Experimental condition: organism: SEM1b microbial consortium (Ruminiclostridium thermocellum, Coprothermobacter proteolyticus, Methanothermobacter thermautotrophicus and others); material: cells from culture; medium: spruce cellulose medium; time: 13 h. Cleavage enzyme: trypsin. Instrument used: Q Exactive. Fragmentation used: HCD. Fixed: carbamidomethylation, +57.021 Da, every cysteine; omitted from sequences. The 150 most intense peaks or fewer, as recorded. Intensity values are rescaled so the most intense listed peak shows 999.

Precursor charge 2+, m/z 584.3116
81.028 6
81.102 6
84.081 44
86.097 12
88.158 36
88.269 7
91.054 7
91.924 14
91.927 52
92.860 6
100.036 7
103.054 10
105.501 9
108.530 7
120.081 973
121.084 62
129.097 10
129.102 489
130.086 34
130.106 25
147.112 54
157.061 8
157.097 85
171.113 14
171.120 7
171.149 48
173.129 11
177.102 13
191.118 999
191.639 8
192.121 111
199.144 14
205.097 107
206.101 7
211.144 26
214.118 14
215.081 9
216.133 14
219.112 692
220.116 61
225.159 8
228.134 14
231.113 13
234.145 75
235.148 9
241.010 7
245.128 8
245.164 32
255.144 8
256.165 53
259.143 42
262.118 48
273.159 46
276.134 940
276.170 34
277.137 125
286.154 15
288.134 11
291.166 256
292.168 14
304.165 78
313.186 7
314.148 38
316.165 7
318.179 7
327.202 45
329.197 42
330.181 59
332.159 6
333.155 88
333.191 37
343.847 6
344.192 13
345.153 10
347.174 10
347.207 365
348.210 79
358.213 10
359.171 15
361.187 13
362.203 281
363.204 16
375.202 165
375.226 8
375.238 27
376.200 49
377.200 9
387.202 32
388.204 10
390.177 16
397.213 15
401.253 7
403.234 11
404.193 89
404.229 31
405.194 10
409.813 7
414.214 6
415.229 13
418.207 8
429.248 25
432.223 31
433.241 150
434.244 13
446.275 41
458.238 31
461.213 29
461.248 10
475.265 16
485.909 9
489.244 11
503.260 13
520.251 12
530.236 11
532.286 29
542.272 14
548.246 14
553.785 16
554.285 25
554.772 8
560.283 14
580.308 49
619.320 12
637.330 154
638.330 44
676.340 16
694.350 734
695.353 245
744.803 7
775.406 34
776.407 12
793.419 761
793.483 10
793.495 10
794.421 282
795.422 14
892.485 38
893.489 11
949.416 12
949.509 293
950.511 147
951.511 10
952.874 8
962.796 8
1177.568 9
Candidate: AFGVVGGFAAGSK
Chance of being right: 99%
Alternative assignments: n/a
Molecular formula: C54H82N14O15 | Error: +0.2 ppm | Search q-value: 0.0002 | Protein: 8-amino-7-oxononanoate synthase (COPRO5265_1289, B5Y9Z4) | Protein positions: 240-252 | Order not fixed by the main ion series: A1-F2
Fragment ions: 84.081 K-17 immonium, 120.081 F immonium, 121.084 F immonium isotope, 129.102 y(1)-18, 130.086 y(1)-17, 130.106 y(1)-18 isotope, 147.112 y(1), 157.097 internal GV, 171.149 internal VV-28, 177.102 internal FG-28, 191.118 a(2), 192.121 a(2) isotope, 199.144 internal VV, 205.097 internal FG, 206.101 internal FG isotope, 214.118 internal VGG, 216.133 y(2)-18, 219.112 b(2), 220.116 b(2) isotope, 234.145 y(2), 235.148 y(2) isotope, 256.165 internal GVV, 262.118 internal GGF, 273.159 y(3)-18, 276.134 b(3), 277.137 b(3) isotope, 291.166 y(3), 292.168 y(3) isotope, 304.165 internal FGV, 313.186 internal GVVG, 333.155 internal GGFA, 344.192 y(4)-18, 347.174 internal GFAA, 347.207 a(4), 348.210 a(4) isotope, 361.187 internal VGGF, 362.203 y(4), 363.204 y(4) isotope, 375.202 b(4), 397.213 y(9)^2, 403.234 internal FGVV, 415.229 y(5)-18, 433.241 y(5), 434.244 y(5) isotope, 580.308 y(6), 619.320 y(7)-18, 637.330 y(7), 638.330 y(7) isotope, 676.340 y(8)-18, 694.350 y(8), 695.353 y(8) isotope, 775.406 y(9)-18, 776.407 y(9)-18 isotope, 793.419 y(9), 794.421 y(9) isotope, 795.422 y(9) 2nd isotope, 892.485 y(10), 893.489 y(10) isotope, 949.509 y(11), 950.511 y(11) isotope, 951.511 y(11) 2nd isotope